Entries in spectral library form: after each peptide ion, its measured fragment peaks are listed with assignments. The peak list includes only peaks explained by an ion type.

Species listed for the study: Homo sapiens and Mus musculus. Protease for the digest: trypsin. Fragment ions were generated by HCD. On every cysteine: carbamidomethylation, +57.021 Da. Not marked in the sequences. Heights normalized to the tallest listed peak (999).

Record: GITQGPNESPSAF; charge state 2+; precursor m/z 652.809
867.389 : 57 = b9-NH3
866.399 : 74 = b9-H2O
797.378 : 55 = b8
508.240 : 107 = y5
428.176 : 98 = int. PNES
421.208 : 345 = y4
398.166 : 106 = int. GPNE
343.161 : 54 = int. SPSA
341.145 : 103 = int. PNE
324.156 : 46 = y3
272.160 : 125 = b3
269.124 : 55 = int. GPN
256.129 : 137 = int. PSA
254.150 : 87 = b3-H2O
238.118 : 183 = int. PSA-H2O
237.123 : 257 = y2
230.114 : 246 = int. TQ
212.103 : 340 = int. PN
186.086 : 51 = int. QG
185.092 : 238 = int. SP
184.108 : 72 = int. PN-CO
171.113 : 313 = b2
167.081 : 310 = int. SP-H2O
166.086 : 926 = y1
159.076 : 103 = int. SA
158.092 : 45 = int. QG-CO
157.097 : 152 = int. SP-CO
155.081 : 77 = int. GP
143.118 : 453 = a2
131.081 : 48 = int. SA-CO
120.081 : 999 = imm. F
102.055 : 60 = imm. E
101.071 : 81 = imm. Q
Reliability: 99%